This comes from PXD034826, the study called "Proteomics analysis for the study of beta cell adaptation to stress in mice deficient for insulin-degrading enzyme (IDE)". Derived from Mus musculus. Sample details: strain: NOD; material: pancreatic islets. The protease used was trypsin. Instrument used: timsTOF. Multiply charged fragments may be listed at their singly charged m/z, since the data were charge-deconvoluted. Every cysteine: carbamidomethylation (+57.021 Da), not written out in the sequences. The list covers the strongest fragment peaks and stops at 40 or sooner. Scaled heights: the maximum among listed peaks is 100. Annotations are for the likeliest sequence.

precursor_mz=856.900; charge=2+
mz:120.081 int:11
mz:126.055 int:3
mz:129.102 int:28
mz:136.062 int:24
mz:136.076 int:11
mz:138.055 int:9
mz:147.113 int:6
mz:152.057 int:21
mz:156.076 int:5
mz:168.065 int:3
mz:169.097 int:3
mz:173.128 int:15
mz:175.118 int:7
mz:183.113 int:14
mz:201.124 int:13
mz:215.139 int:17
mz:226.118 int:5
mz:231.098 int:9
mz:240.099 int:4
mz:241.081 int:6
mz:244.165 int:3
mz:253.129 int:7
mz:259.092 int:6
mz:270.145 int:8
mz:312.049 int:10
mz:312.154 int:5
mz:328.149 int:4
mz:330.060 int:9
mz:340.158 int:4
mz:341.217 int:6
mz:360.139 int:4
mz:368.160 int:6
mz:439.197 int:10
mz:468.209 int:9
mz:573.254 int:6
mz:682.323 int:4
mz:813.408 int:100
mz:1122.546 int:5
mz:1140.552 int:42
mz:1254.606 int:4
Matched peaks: 813.41 -> y7, 1140.55 -> y10 +PTQ(deam), 1254.61 -> y11 +N, 201.12 -> b2 +VT, 573.25 -> b5 +EEN, 1122.55 -> y10-H2O, 183.11 -> b2-H2O, 312.15 -> b3-H2O, 173.13 -> a2, 231.10 -> internal TE, 241.08 -> internal EE-H2O, 259.09 -> internal EE, 328.15 -> internal PTQ(deam), 360.14 -> internal TEE
Possible sequences:
1) VTEENPTQ(deam)PPSREDL [80%]
Neutral mass: 1711.785 Da